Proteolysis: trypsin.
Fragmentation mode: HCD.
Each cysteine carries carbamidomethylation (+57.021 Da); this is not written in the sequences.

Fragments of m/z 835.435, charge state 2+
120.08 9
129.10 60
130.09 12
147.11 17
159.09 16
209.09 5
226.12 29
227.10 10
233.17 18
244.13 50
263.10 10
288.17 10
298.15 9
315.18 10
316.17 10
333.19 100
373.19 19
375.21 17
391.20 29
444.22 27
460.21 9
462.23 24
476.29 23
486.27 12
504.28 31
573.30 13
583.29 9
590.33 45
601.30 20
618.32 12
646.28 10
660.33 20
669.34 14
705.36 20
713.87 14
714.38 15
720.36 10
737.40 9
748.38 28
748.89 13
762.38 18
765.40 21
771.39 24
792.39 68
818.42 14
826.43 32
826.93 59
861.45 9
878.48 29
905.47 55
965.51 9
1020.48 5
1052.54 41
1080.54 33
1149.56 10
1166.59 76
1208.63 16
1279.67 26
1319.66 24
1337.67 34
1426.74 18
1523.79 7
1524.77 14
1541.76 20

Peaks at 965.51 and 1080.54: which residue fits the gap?
Here the gap is 115.03, a match for aspartate (D) with its residue mass of 115.03.

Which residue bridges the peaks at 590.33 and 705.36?
gap=115.03; residue=aspartate (D); residue mass=115.03

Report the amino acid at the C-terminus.
Lysine, i.e. K.

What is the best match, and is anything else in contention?
KDFINFISDKEWK (very high, 99%)

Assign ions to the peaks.
y1	147.11
y2	333.19
y3	462.23
y4	590.33
y5	705.36
y6	792.39
y7	905.47
y8	1052.54
y9	1166.59
y10	1279.67
y11	1426.74
y11(2+)	713.87
y12	1541.76
y12(2+)	771.39
b2	244.13
b3	391.20
b4	504.28
b5	618.32
b6	765.40
b7	878.48
b8	965.51
b9	1080.54
b10	1208.63
b11	1337.67
b11(2+)	669.34
b12(2+)	762.38
y1-H2O	129.10
y1-NH3	130.09
y2-H2O	315.18
y2-NH3	316.17
y3-H2O	444.22
y4-NH3	573.30
y9-NH3	1149.56
b2-H2O	226.12
b2-NH3	227.10
b3-H2O	373.19
b4-H2O	486.27
b5-NH3	601.30
b6-NH3	748.38
b7-NH3	861.45
b11-H2O	1319.66
b11-H2O(2+)	660.33
a4	476.29
a6	737.40
parent-H2O(2+)	826.43
parent-NH3(2+)	826.93
int DF	263.10
int FIN	375.21
int SDKE	460.21
F immonium	120.08
W immonium	159.09
y11(2+) 13C	714.38

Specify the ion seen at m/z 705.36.
The m/z 705.36 peak is y5, meaning the last 5 residues (DKEWK), charge 1+.

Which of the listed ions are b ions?
b2, b3, b4, b5, b6, b7, b8, b9, b10, b11 and b12.

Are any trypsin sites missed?
The sequence shows 2: after K1 and K10.

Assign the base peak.
The peak at m/z 333.19 is assigned to y2, which represents the last 2 residues (WK), charge 1+.